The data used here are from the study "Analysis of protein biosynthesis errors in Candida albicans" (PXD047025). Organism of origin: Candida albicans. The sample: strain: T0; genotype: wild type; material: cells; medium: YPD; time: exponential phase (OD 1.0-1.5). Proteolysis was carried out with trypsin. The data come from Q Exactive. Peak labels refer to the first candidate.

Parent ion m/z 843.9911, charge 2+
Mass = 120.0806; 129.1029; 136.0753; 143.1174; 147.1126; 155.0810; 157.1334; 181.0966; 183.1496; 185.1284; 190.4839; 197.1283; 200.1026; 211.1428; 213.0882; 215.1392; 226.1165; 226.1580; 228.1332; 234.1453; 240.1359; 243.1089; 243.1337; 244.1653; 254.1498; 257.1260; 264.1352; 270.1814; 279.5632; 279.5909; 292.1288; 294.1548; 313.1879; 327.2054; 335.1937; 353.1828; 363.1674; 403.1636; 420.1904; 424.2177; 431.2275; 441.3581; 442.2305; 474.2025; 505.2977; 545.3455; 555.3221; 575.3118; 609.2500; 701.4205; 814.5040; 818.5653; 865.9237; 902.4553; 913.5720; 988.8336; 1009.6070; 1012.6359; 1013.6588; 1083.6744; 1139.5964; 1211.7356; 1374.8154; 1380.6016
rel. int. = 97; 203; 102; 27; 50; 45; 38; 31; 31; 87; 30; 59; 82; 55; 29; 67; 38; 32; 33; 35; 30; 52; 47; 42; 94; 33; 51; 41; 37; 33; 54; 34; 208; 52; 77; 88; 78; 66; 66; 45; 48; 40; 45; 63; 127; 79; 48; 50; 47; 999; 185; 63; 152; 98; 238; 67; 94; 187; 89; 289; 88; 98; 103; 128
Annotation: 701.4205 [y7], 1083.6744 [y11], 913.5720 [y9], 313.1879 [b3], 129.1029 [y1-H2O], 1012.6359 [y10], 814.5040 [y8], 505.2977 [y5], 136.0753 [Y immonium], 1211.7356 [y12], 254.1498 [internal-PVG], 185.1284 [b2], 200.1026 [internal-AQ], 363.1674 [internal-AQY], 335.1937 [y3], 215.1392 [internal-LT], 420.1904 [internal-QYQ], 197.1283 [internal-PV], 211.1428 [internal-IP], 292.1288 [internal-QY], 264.1352 [internal-QY-CO], 147.1126 [y1], 270.1814 [internal-AVV], 157.1334 [a2], 234.1453 [y2], 183.1496 [internal-IP-CO]
Top candidate: IAQYQAVVIPVGLTSK, probability 99%
Modifications: none
Formula: C78H131N19O22
Mass error: -2.3 ppm
Bond coverage: 12 of 15
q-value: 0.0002
Protein: proline--tRNA ligase (CAALFM_C703660CA, Q59R20)
Location: 474-489
Species: Candida albicans
Residues the ladder does not order: I1-A2, P10-V11, G12-L13